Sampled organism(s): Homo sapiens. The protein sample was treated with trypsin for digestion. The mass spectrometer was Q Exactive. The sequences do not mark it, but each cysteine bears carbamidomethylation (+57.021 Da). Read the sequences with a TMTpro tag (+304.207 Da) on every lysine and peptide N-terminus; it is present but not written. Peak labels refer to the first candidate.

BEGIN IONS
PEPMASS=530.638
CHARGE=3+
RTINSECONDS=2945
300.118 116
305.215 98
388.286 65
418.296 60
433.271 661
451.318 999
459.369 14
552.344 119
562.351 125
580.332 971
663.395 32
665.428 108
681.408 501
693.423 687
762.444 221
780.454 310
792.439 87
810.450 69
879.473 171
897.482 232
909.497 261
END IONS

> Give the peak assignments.
y1: 451.318
y3: 681.408
y4: 810.450
y5: 897.482
b1: 433.271
b3: 693.423
b4: 780.454
b5: 909.497
y2-H2O: 562.351
y3-H2O: 663.395
y4-H2O: 792.439
y5-H2O: 879.473
b4-H2O: 762.444
a2: 552.344
a3: 665.428
intact tag: 305.215

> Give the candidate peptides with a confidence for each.
QFLSETEK
Confidence in the match: 99%
Lower-ranked matches: none close

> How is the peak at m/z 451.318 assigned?
m/z 451.318, ion y1, the last residue (K), charge 1+.